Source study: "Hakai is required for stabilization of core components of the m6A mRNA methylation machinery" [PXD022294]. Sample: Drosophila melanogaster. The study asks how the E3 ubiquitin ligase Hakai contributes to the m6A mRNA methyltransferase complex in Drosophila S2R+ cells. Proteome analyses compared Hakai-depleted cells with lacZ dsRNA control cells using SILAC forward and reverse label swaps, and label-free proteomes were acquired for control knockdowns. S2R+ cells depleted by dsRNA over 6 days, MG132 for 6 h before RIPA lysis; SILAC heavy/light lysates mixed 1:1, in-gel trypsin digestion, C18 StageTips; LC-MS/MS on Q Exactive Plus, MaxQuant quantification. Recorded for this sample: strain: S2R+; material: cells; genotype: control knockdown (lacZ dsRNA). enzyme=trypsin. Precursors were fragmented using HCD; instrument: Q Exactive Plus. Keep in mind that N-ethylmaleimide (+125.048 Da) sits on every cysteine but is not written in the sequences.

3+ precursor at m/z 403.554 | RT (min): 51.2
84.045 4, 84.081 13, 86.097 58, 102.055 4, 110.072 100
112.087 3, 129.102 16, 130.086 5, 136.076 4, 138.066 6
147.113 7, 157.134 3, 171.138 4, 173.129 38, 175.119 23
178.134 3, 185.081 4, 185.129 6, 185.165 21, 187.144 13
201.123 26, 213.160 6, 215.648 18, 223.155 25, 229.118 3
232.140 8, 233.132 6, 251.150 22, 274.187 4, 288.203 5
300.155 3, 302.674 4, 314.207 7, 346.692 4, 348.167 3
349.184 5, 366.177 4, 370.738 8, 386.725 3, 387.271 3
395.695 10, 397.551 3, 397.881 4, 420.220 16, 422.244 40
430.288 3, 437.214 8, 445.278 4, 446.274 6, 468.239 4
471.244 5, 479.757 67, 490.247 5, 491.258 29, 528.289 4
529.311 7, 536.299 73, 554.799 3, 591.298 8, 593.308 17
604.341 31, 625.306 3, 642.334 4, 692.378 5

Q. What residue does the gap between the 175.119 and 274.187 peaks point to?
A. Gap: 99.068 | Match: valine (V) | Residue mass: 99.068

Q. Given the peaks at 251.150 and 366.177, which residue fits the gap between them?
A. The two peaks differ by 115.027; this matches aspartate (D), residue mass 115.027.

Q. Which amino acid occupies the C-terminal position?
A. Arginine (R)

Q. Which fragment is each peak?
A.
  86.097 immonium L/I
  110.072 immonium H
  112.087 immonium R-NH3
  157.134 int AL-CO
  175.119 y1
  185.129 int AL
  201.123 int LD-CO
  215.648 y3++
  223.155 a2
  229.118 int LD
  251.150 b2
  274.187 y2
  300.155 int LDA
  348.167 b3-H2O
  366.177 b3
  386.725 y6++
  397.551 prec-H2O+++
  397.881 prec-NH3+++
  422.244 y7++
  430.288 y3
  437.214 b4
  468.239 b8++
  471.244 y8-NH3++
  479.757 y8++
  528.289 y4-NH3
  536.299 y9++
  642.334 y5-NH3

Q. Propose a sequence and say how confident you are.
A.
1. HLDALNDRVR (99%)

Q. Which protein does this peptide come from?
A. Glycogen debranching enzyme (CG9485-RB, C7LAB1), residues 505 to 514 (shared; other genes: 3).

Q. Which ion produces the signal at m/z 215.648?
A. The annotation at m/z 215.648 is y3++, which stands for the last 3 residues (RVR), charge 2+.

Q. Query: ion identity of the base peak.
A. The m/z 110.072 peak is immonium H, meaning the immonium ion of histidine.